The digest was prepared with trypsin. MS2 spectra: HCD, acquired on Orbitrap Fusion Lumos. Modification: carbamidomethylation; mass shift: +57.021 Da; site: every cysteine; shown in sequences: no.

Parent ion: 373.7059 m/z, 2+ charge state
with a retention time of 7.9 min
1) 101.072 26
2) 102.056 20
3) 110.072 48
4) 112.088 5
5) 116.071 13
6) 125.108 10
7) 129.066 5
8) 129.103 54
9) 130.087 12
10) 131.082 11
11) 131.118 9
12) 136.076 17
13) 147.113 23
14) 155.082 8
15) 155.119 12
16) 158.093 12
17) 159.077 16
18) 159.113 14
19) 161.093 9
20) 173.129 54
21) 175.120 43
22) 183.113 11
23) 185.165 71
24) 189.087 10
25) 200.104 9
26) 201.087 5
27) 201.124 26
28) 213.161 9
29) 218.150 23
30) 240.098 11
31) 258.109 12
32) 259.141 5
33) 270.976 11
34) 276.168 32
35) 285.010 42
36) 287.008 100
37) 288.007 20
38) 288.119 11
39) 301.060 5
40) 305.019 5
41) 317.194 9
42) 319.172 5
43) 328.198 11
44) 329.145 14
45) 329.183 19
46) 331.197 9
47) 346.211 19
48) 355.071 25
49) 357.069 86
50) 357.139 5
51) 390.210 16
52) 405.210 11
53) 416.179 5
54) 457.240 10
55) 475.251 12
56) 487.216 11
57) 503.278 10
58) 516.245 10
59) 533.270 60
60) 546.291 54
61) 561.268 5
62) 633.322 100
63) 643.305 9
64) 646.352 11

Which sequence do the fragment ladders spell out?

Neutral precursor mass: 745.397 Da, from m/z 373.7059 at charge 2+.

y series, reading in from the C-terminus, initial value water plus a proton (19.018):
y1 147.113: +128.095 = K
y2 218.150: +71.037 = A
y3 346.211: +128.061 = Q
y4 475.251: +129.040 = E
y5 546.291: +71.040 = A
y6 633.322: +87.031 = S
Remainder from the last y ion to MH+: 113.08 = L/I

Calculated mass 745.397 Da; matched peptide LSAEQAK. The steps do not tell L from I, so the letters chosen there are not shown by the ladders.

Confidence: firm
Annotated peaks: y6 (633.322), y1-18 (129.103), a2 (173.129), y5 (546.291), b2 (201.124), imm Q (101.072), y1 (147.113), y2 (218.150), imm E (102.056), y3-17 (329.183), y3 (346.211), internal-AEQ (329.145), y4 (475.251), y1-17 (130.087), internal-SAE (288.119), y3-18 (328.198), b2-18 (183.113), y4-18 (457.240), internal-SAEQ (416.179)